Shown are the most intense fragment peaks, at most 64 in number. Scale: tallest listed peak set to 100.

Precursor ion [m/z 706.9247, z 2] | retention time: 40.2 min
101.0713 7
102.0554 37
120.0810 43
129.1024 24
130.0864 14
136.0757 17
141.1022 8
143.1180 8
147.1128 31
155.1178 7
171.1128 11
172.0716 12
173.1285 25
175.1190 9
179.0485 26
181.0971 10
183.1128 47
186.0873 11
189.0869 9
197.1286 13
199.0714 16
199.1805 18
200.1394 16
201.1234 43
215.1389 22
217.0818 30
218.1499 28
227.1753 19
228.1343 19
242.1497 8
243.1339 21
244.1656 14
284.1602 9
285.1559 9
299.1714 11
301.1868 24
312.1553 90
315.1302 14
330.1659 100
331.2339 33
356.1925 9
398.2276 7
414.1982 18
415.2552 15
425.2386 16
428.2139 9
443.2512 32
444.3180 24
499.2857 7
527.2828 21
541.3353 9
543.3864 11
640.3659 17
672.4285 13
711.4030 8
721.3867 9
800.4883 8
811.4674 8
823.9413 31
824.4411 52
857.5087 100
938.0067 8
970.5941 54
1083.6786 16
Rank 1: LSELLGQEVILAK - confident
Mods: none | Monoisotopic mass: 1411.8286 Da | Explained intensity: 71% | Bonds covered: 11 of 12 | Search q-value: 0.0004 | Protein: Phosphoglycerate kinase (pgk, L7VTZ3) | Measured neutral mass: 1411.835 Da | Residues whose order the peaks leave open: L1-S2
Explained peaks:
857.5087: y8
330.1659: b3
312.1553: b3-H2O
970.5941: y9
183.1128: b2-H2O
201.1234: b2
102.0554: imm(E)
331.2339: y3
443.2512: b4
147.1128: y1
217.0818: int(SE)
218.1499: y2
173.1285: a2
129.1024: y1-H2O
444.3180: y4
215.1389: int(EL-CO)
243.1339: int(EL)
227.1753: int(LL)
414.1982: int(GQEV)
199.1805: int(LL-CO)
200.1394: y2-H2O
1083.6786: y10
199.0714: int(SE-H2O)
425.2386: b4-H2O
415.2552: a4
130.0864: y1-NH3
315.1302: int(GQE)
672.4285: y6
186.0873: int(GQ)
543.3864: y5
171.1128: int(LG)
299.1714: int(LGQ)
189.0869: int(SE-CO)
428.2139: int(LGQE)
143.1180: int(LG-CO)
800.4883: y7
101.0713: imm(Q)

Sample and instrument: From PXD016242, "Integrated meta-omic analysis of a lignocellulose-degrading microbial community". Recorded for this sample: organism: SEM1b microbial consortium (Ruminiclostridium thermocellum, Coprothermobacter proteolyticus, Methanothermobacter thermautotrophicus and others); material: cells from culture; medium: spruce cellulose medium; time: 38 h. Digestion enzyme: trypsin. The fragmentation method was HCD, and the measurements were made on Q Exactive.